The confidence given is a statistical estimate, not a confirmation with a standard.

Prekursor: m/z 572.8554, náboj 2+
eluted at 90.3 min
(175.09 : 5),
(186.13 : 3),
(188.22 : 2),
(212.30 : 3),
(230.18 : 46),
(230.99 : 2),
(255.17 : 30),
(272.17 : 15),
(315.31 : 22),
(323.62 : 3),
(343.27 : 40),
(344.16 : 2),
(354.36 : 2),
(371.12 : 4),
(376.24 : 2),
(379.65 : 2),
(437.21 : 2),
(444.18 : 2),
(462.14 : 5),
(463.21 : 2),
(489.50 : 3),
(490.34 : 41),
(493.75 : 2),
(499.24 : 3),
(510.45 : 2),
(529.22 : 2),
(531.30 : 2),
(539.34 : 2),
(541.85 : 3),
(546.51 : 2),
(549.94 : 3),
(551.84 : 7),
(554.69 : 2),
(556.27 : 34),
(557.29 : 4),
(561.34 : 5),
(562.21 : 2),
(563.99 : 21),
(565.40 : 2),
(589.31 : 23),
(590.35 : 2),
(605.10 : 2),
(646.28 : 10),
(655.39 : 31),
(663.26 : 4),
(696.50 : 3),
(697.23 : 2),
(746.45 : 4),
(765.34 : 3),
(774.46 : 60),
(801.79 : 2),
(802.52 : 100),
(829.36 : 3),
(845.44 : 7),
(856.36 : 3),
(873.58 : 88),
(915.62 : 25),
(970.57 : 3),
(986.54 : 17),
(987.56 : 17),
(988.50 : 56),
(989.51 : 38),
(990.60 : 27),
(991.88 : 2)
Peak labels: y1 (175.09), y2-NH3 (255.17), y2 (272.17), a1 (315.31), b1 (343.27), y3 (371.12), b2 (490.34), y4 (499.24), y5 (556.27), y5 iso1 (557.29), a3 (561.34), p-H2O++ (563.99), b3 (589.31), b3 iso1 (590.35), b4 (646.28), y6 (655.39), a5 (746.45), b5 (774.46), y7 (802.52), b6 (873.58), b7 (970.57)
Suggested sequence: [+229.1629]-LFVGQVPR, 0.99
Chemical formula: C51[13C]4H90N13[15N]O12
Error: -0.4 ppm
Matched intensity: 63%
Cleavages seen: 7 of 7
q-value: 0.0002
Order taken from the database: none

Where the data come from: Biological source: Paratrimastix pyriformis. Recorded for this sample: material: cells; tmt channels: differential centrifugation subcellular fractions (LOPIT). Proteins were cut into peptides with trypsin. Instrument: Orbitrap Fusion (fragmentation by CID). Fragment tolerance: 0.5 m/z.